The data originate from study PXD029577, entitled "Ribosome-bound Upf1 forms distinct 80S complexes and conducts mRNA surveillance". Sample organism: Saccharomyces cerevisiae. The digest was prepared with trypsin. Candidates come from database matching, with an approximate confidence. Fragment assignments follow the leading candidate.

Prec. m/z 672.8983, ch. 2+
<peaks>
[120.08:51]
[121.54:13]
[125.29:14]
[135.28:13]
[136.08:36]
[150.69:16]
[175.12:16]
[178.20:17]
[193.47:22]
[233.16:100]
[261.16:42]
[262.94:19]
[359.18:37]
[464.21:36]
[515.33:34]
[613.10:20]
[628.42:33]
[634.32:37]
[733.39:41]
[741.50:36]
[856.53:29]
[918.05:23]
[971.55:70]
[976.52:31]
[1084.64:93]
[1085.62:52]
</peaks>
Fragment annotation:
- y1, 175.12
- y4, 515.33
- y5, 628.42
- y6, 741.50
- y7, 856.53
- y8, 971.55
- y9, 1084.64
- b2, 261.16
- a2, 233.16
- imm F, 120.08
Best hit: FLLDDLLINIR (confidence 0.99)
Mods: none; Elemental formula: C63H105N15O17; Theoretical neutral mass: 1343.7813 Da; Matched intensity: 54%; Bond coverage: 7 of 10; Protein: SIT4-associating protein SAP185 (SAP185, P40856); Position in protein: 681-691; Precursor neutral mass: 1343.782 Da; Residues the ladder does not order: F1-L2, I8-I10